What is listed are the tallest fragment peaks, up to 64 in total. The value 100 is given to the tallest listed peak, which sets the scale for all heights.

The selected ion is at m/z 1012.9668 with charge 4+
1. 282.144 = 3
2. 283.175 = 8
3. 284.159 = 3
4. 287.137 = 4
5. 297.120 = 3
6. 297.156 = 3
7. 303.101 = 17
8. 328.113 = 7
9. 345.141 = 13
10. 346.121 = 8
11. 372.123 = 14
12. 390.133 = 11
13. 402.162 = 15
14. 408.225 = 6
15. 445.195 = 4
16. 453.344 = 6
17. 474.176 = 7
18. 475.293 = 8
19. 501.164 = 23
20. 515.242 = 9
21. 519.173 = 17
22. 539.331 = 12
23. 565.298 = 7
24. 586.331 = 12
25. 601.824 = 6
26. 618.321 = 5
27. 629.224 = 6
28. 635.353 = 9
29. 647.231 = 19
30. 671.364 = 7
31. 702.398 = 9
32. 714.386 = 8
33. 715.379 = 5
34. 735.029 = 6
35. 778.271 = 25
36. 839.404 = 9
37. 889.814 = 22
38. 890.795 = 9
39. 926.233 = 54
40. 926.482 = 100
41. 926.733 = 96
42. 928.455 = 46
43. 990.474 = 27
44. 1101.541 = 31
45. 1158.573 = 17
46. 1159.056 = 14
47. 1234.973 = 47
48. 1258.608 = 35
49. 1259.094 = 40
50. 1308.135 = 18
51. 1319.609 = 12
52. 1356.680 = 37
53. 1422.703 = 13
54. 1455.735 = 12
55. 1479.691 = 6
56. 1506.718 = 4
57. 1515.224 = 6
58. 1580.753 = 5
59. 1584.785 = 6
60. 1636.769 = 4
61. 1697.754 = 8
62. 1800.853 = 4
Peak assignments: {"int GQT": 287.137, "b2": 303.101, "int SEQ": 345.141, "b3-18": 372.123, "b3": 390.133, "b4-18": 501.164, "b4": 519.173, "y10^2": 601.824, "y5": 618.321, "b5-18": 629.224, "b5": 647.231, "b6": 778.271, "y22^3": 839.404, "y19^2": 1101.541, "y20^2": 1158.573, "y22^2": 1258.608, "y23^2": 1308.135, "y25^2": 1422.703, "y27-17^2": 1506.718, "y27^2": 1515.224}
Likeliest peptide: [Acetyl]-MESEQMLEGQTQVAENPHSEYGLTDSVERIVENEK
How sure: high, 90%
Close rivals: -
Modifications: acetylation on the N-terminus; Molecular formula: C168H266N46O66S2; Precursor error: +1.7 ppm; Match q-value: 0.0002; Protein: Protein dpy-30 homolog (Dpy30, Q99LT0); Taxon: Mus musculus; Observed mass: 4047.838 Da; Stretches of unproven order: M1-E2, L7-E8, G9-Q10, T11-Q12, A14-E15, P17-D25, S26-I30, V31-K35

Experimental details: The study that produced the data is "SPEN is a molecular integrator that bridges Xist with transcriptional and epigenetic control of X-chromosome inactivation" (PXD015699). The sample was prepared from Mus musculus. The sample: material: nuclear extract; extract: GFP-trap immunoprecipitate. For digestion, trypsin was used. Instrument: Q Exactive HF-X (fragmentation by HCD).